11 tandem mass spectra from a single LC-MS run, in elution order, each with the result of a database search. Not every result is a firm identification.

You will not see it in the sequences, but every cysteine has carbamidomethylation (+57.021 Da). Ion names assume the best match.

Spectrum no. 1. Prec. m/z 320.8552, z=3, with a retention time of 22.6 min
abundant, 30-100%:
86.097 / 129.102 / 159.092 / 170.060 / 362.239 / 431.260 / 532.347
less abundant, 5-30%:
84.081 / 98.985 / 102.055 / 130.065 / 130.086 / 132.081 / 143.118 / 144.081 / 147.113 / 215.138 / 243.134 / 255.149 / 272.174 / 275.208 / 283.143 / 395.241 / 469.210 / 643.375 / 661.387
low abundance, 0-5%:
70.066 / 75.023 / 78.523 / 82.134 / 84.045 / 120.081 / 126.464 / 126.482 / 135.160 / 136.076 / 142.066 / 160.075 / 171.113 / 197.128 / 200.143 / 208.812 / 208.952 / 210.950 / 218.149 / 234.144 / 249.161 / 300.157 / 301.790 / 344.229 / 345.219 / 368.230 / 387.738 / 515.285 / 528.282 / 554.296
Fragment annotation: 86.097 [immonium L/I]; 159.092 [immonium W]; 129.102 [y1-18]; 362.239 [y3]; 532.347 [y5]; 661.387 [y6]; 215.138 [internal-LE-28]; 84.081 [immonium K-17]; 147.113 [y1]; 243.134 [internal-LE]; 102.055 [immonium E]; 643.375 [y6-18]; 275.208 [y2]; 130.086 [y1-17]; 272.174 [a2]; 143.118 [internal-GL-28]; 84.045 [immonium E-18]; 387.738 [y7^2+]; 171.113 [internal-GL]; 344.229 [y3-18]; 300.157 [internal-LEG]
Plausible peptides:
1. WLEGLSKK (prob. 99%)
Precursor mass error: -0.3 ppm | Matched intensity: 59% | Observed mass: 959.544 Da

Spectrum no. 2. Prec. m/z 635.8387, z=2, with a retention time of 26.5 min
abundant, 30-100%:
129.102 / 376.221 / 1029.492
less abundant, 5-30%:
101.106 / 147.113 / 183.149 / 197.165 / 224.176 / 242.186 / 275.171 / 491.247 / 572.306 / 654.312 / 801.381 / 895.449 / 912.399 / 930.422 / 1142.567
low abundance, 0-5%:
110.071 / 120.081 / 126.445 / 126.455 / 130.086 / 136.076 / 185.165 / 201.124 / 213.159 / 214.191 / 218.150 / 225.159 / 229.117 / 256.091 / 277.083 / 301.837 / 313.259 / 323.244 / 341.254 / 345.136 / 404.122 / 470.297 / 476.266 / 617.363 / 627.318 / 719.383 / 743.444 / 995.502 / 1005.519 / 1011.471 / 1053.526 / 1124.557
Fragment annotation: no assignments
Plausible peptides: no reliable match
Observed mass: 1269.663 Da

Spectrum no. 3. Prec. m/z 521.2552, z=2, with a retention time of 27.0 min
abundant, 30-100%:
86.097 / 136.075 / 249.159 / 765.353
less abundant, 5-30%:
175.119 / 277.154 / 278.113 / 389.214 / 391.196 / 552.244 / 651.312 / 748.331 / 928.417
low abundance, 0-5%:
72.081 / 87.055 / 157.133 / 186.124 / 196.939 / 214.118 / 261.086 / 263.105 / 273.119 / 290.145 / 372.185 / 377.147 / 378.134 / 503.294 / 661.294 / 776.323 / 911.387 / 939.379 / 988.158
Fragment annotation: no assignments
Plausible peptides: unidentified
Observed mass: 1040.496 Da

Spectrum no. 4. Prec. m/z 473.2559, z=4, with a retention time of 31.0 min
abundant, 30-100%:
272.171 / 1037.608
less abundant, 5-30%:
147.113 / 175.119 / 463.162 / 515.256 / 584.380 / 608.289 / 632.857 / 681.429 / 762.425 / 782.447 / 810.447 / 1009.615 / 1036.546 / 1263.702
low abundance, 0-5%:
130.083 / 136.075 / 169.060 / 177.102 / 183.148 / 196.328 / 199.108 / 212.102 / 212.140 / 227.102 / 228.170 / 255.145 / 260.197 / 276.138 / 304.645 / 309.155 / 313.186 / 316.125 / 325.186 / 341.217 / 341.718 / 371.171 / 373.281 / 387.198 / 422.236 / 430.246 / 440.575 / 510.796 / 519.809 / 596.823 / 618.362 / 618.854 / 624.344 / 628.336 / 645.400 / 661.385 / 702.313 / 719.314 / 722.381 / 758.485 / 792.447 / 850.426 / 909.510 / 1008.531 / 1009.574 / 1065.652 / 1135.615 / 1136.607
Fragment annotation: no assignments
Plausible peptides: unassigned
Observed mass: 1888.994 Da

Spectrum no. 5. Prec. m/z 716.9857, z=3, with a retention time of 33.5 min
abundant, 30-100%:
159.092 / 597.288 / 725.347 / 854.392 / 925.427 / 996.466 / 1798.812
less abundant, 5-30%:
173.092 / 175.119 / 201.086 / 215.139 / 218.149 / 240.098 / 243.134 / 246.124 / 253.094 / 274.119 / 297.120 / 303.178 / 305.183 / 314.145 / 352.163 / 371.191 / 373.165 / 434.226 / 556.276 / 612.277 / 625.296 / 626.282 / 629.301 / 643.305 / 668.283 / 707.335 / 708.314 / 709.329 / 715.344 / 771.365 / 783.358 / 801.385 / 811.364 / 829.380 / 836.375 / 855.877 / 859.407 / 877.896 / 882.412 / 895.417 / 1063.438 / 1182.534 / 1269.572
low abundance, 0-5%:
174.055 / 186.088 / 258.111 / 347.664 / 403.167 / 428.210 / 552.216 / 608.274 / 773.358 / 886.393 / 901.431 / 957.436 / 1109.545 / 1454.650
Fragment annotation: no assignments
Plausible peptides: not identified
Observed mass: 2147.935 Da

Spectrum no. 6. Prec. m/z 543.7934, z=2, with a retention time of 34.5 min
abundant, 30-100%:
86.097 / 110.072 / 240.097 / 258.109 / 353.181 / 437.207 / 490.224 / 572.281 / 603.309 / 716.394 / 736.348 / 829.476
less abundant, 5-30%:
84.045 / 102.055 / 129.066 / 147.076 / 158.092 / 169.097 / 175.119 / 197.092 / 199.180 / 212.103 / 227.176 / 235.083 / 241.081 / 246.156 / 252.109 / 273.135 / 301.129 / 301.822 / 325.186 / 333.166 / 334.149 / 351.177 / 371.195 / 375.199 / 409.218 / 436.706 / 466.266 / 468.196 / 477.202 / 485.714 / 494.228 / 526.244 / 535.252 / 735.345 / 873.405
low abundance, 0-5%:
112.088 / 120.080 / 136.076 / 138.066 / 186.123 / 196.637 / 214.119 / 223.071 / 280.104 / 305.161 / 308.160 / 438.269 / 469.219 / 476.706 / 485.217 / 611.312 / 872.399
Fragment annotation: no assignments
Plausible peptides: no reliable match
Observed mass: 1085.572 Da

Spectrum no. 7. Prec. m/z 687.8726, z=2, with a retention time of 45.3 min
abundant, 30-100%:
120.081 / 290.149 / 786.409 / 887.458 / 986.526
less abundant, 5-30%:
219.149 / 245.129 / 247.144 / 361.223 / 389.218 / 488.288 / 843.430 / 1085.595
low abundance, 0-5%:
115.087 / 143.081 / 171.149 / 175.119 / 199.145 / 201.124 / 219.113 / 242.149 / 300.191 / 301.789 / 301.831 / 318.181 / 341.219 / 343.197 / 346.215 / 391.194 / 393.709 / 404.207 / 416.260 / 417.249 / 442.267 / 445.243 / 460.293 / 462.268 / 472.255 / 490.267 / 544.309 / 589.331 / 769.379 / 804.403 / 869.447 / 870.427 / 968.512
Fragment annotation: no assignments
Plausible peptides: not identified
Observed mass: 1373.731 Da

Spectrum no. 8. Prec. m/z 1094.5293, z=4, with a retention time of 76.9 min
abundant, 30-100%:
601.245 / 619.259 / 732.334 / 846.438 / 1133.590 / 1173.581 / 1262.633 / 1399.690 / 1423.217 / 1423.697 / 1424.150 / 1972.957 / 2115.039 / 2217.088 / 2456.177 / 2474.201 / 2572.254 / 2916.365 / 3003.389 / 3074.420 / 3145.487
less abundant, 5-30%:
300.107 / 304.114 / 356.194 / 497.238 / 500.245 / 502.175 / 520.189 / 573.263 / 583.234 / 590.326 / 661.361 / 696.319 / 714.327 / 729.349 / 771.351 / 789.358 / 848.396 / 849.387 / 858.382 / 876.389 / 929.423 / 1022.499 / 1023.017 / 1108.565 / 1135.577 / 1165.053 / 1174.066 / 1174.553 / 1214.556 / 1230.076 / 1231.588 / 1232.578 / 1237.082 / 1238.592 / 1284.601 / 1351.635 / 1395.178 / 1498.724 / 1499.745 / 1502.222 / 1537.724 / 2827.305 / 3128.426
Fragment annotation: no assignments
Plausible peptides: unassigned
Observed mass: 4374.088 Da

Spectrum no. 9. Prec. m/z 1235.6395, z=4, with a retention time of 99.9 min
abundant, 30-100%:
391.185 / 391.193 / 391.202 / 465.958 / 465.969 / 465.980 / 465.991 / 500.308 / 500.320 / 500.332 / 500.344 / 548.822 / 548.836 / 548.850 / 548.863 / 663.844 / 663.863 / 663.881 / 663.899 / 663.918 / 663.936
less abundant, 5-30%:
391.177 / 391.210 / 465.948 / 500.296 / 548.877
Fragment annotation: no assignments
Plausible peptides: unassigned
Observed mass: 4938.529 Da

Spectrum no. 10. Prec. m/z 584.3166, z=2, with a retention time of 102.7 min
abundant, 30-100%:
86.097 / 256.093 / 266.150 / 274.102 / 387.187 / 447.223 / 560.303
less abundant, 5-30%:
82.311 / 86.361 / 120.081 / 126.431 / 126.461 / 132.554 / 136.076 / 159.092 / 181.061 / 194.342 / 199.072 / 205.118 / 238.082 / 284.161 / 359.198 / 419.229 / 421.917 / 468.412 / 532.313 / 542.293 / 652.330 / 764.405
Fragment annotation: no assignments
Plausible peptides: unidentified
Observed mass: 1166.619 Da

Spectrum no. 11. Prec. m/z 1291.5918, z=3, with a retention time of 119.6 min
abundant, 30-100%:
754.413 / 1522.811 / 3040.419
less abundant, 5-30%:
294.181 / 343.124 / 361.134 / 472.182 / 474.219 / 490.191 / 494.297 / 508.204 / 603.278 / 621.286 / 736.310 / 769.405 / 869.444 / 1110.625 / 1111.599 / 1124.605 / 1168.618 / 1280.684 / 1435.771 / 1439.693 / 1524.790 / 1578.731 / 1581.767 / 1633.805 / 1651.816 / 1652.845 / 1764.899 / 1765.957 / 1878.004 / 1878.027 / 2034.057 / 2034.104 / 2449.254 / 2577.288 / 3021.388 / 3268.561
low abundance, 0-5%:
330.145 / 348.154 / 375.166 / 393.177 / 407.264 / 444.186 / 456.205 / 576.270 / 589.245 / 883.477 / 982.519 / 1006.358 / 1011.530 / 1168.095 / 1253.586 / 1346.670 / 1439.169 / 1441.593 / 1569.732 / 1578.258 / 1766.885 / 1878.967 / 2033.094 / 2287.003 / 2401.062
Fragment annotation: no assignments
Plausible peptides: unknown
Observed mass: 3871.754 Da

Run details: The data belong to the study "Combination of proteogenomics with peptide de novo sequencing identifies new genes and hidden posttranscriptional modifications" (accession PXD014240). The sample derives from Sordaria macrospora. Proteolysis: trypsin.